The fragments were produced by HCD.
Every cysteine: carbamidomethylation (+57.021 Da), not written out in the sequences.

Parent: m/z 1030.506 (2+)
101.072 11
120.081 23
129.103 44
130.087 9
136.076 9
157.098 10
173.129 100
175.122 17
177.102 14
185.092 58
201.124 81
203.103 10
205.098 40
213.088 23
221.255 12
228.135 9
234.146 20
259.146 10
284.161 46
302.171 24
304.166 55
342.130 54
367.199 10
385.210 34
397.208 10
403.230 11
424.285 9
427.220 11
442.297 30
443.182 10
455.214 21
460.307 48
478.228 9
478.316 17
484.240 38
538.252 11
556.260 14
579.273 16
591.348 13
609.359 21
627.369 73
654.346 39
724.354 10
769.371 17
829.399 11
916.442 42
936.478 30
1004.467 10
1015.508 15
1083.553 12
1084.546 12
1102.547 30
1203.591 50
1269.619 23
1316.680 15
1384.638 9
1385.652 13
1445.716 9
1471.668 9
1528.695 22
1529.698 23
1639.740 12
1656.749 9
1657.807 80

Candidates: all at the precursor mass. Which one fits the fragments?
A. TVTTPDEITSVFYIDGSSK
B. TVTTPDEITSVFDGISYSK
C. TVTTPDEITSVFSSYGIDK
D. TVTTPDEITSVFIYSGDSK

B

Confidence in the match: 99%
Explained peaks: 120.081 [F immonium]; 129.103 [y1-18]; 130.087 [y1-17]; 136.076 [Y immonium]; 173.129 [a2]; 185.092 [int PD-28]; 201.124 [b2]; 203.103 [int TT]; 213.088 [int PD]; 234.146 [y2]; 284.161 [b3-18]; 302.171 [b3]; 342.130 [int PDE]; 385.210 [b4-18]; 397.208 [y3]; 455.214 [int PDEI]; 484.240 [y4]; 556.260 [int PDEIT]; 654.346 [y6]; 769.371 [y7]; 829.399 [y15^2]; 916.442 [y8]; 1015.508 [y9]; 1102.547 [y10]; 1203.591 [y11]; 1316.680 [y12]; 1445.716 [y13]; 1657.807 [y15]